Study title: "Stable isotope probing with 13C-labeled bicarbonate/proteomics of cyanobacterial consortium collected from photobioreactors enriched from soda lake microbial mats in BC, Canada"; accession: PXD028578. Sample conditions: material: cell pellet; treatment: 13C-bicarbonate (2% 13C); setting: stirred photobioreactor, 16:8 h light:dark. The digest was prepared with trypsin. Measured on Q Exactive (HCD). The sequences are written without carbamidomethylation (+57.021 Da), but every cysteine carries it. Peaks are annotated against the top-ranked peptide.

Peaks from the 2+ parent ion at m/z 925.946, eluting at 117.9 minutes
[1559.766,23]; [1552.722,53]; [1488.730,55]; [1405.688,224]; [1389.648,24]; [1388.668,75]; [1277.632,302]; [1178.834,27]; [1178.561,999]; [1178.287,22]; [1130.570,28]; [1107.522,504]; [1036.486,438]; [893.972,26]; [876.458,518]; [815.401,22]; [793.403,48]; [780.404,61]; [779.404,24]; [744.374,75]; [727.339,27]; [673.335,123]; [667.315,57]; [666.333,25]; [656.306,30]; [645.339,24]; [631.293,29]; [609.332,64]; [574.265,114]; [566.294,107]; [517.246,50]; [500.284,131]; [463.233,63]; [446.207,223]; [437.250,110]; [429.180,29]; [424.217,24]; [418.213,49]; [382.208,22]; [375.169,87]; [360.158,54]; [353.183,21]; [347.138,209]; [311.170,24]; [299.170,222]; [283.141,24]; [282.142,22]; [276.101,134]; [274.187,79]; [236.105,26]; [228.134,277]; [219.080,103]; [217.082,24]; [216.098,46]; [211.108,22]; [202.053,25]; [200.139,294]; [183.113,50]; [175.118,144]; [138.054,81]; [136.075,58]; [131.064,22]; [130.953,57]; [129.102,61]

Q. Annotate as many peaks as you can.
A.
- y1, 175.118
- y2, 274.187
- y3, 437.250
- y4, 566.294
- y6, 779.404
- y7, 876.458
- y8, 1036.486
- y9, 1107.522
- y10, 1178.561
- y11, 1277.632
- y12, 1405.688
- y13, 1552.722
- b2, 228.134
- b3, 299.170
- b4, 446.207
- b5, 574.265
- b6, 673.335
- b7, 744.374
- b8, 815.401
- y12-NH3, 1388.668
- y13-CH4SO, 1488.730
- y14-CH4SO, 1559.766
- b2-NH3, 211.108
- b3-NH3, 282.142
- b4-CH4SO, 382.208
- b4-NH3, 429.180
- b6-CH4SO, 609.332
- b6-NH3, 656.306
- b7-NH3, 727.339
- a2, 200.139
- a4, 418.213
- a6, 645.339
- int AM(+15.99), 219.080
- int M(+15.99)Q, 276.101
- int PNV, 311.170
- int AM(+15.99)Q, 347.138
- int M(+15.99)QV, 375.169
- Imm-Y, 136.075

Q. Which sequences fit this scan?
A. NIAM(+15.99)QVAACPNVEYVR
ID confidence: firm, 99%

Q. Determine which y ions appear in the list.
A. y1, y2, y3, y4, y6, y7, y8, y9, y10, y11, y12 and y13.

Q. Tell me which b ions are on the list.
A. b2, b3, b4, b5, b6, b7 and b8.